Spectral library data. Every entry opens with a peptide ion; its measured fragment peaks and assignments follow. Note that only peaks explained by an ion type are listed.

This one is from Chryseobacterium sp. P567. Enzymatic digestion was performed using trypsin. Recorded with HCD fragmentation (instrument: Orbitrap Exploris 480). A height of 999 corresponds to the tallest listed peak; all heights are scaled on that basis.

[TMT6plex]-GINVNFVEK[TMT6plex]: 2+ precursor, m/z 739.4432
120.081	461 (Imm-F)
230.170	999 (tag ion)
259.196	76 (a1)
287.191	353 (b1)
372.280	280 (a2)
376.275	532 (y1)
400.275	247 (b2)
486.323	68 (a3)
505.318	322 (y2)
514.318	476 (b3)
585.391	191 (a4)
604.386	222 (y3)
613.386	224 (b4)
727.429	295 (b5)
751.454	145 (y4)
846.502	98 (a6)
865.496	248 (y5)
866.499	273 (y5 isotope)
874.497	205 (b6)
964.566	77 (y6)
973.567	133 (b7)
1078.606	108 (y7)
1102.608	111 (b8)
ID confidence: confident, 99%

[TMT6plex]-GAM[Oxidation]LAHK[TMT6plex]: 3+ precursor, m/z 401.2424
110.071	818 (Imm-H)
181.108	35 (internal AH-CO)
209.103	49 (internal AH)
230.170	376 (tag ion)
257.171	827 (y2^2)
287.192	31 (b1)
292.689	147 (y3^2)
330.234	60 (a2)
349.231	24 (y4^2)
358.229	452 (b2)
376.276	999 (y1)
379.910	497 (precursor-CH4SO^3)
395.239	25 (precursor-H2O^3)
441.266	466 (b3-CH4SO)
495.325	29 (y2-H2O)
505.264	540 (b3)
513.334	747 (y2)
554.350	401 (b4-CH4SO)
584.371	212 (y3)
590.353	108 (a4)
618.348	255 (b4)
625.387	377 (b5-CH4SO)
661.390	35 (a5)
689.385	112 (b5)
697.458	33 (y4)
ID confidence: confident, 99%

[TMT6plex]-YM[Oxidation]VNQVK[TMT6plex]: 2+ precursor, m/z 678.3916
230.170	137 (tag ion)
365.239	130 (a1)
376.276	85 (y1)
393.234	53 (b1)
475.344	29 (y2)
476.272	25 (b2-CH4SO)
540.269	17 (b2)
575.340	20 (b3-CH4SO)
603.403	23 (y3)
646.392	999 (precursor-CH4SO^2)
669.876	11 (precursor-NH3^2)
689.379	16 (b4-CH4SO)
717.444	49 (y4)
816.512	32 (y5)
817.439	32 (b5-CH4SO)
881.436	11 (b5)
899.551	60 (y6-CH4SO)
916.507	24 (b6-CH4SO)
980.505	12 (b6)
ID confidence: confident, 99%